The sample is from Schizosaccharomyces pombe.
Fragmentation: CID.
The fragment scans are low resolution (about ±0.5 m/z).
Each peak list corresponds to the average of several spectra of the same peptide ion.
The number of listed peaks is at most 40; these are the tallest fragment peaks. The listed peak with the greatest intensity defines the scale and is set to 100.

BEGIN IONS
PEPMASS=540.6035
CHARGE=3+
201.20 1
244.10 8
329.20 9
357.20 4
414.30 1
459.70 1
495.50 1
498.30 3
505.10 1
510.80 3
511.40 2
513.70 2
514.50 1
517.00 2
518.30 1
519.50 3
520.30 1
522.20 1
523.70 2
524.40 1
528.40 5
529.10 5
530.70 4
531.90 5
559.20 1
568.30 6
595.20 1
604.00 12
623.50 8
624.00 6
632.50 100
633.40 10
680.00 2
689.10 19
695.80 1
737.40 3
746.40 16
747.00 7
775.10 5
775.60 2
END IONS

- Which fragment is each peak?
  y11(2+) at 632.50, y12(2+) at 689.10, y13(2+) at 746.40, y10(2+) at 604.00, a4 at 329.20, b3 at 244.10, y9(2+) at 568.30, y14(2+) at 775.10, b4 at 357.20, y8(2+) at 510.80, y4 at 511.40

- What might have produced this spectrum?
  AGDIGADVC(cam)HLNLHK
Certainty: 0.99
Lower-ranked matches: none

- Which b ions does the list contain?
  b3 and b4.

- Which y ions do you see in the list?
  y4, y8, y9, y10, y11, y12, y13 and y14.

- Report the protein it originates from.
  Putative glycine dehydrogenase (decarboxylating), mitochondrial (gcv2, Q09785), residues 769 to 783.